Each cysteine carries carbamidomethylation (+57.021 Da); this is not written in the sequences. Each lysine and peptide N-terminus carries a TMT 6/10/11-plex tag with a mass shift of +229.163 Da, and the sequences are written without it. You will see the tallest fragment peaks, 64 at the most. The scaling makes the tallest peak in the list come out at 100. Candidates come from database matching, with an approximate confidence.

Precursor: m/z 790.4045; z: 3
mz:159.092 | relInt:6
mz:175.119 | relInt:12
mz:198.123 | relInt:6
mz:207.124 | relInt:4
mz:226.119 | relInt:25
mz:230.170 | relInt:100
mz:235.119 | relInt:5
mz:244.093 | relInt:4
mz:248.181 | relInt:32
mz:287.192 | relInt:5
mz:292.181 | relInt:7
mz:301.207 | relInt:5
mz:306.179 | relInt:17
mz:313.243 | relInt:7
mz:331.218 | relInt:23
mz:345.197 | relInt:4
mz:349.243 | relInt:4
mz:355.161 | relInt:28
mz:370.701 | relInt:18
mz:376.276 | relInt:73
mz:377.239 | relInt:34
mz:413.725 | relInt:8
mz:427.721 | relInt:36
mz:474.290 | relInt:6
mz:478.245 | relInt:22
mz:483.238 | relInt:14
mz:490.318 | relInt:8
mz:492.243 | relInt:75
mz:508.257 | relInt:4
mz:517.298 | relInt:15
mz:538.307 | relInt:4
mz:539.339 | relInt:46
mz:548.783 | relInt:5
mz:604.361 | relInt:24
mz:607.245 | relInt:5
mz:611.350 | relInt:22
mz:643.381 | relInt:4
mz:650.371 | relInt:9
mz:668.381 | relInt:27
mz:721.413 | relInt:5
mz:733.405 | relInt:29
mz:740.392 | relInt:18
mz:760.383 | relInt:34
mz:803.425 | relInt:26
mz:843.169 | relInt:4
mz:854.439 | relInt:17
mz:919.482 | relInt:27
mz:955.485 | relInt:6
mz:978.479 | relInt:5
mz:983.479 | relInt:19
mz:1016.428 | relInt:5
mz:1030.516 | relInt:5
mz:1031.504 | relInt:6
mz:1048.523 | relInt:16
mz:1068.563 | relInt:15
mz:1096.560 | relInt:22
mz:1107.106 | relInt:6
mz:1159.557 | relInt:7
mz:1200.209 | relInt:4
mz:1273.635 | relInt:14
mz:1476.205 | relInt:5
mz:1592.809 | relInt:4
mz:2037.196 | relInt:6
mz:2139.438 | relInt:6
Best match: FPHENELPQEWENNK
Probability: 99%
Modifications: only the fixed ones
Formula: C101[13C]8H159N25[15N]2O32
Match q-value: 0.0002
Protein: Probable carboxypeptidase X1 (CPXM1, Q96SM3)
Taxon: Homo sapiens
Precursor neutral mass: 2368.192 Da
Order taken from the database: P8-Q9
Annotation:
- y1+, 376.276
- y2+, 490.318
- y3+, 604.361
- y4+, 733.405
- y5+, 919.482
- y6+, 1048.523
- y8+, 1273.635
- b1+, 377.239
- b2+, 474.290
- b3+, 611.350
- b3++, 306.179
- b4+, 740.392
- b4++, 370.701
- b5+, 854.439
- b5++, 427.721
- b6+, 983.479
- b6++, 492.243
- b7+, 1096.560
- b7++, 548.783
- y6-H2O+, 1030.516
- y6-NH3+, 1031.504
- y7-NH3+, 1159.557
- b6-H2O++, 483.238
- a1+, 349.243
- a6+, 955.485
- a7+, 1068.563
- int(PQ-CO), 198.123
- int(PH-CO), 207.124
- int(PQ), 226.119
- int(PH), 235.119
- int(EN), 244.093
- int(PQE), 355.161
- int(PHENE), 607.245
- W immonium, 159.092
- intact tag, 230.170

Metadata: The sample material stems from Homo sapiens. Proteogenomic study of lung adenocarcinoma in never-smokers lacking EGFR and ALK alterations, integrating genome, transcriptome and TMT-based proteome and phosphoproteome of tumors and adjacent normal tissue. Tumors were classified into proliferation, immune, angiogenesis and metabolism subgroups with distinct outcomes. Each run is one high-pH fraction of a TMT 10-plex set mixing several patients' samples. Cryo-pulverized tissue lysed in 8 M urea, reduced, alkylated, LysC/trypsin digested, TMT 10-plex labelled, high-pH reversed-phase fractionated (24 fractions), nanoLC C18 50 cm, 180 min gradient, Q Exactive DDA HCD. Recorded for this sample: material: lung tissue; clinical group: never-smoker lung adenocarcinoma without EGFR or ALK alteration; extract: tryptic peptides, high-pH reversed-phase fraction, global proteome; fraction: 4. Proteins were digested with trypsin. Precursors were fragmented using HCD; instrument: Q Exactive.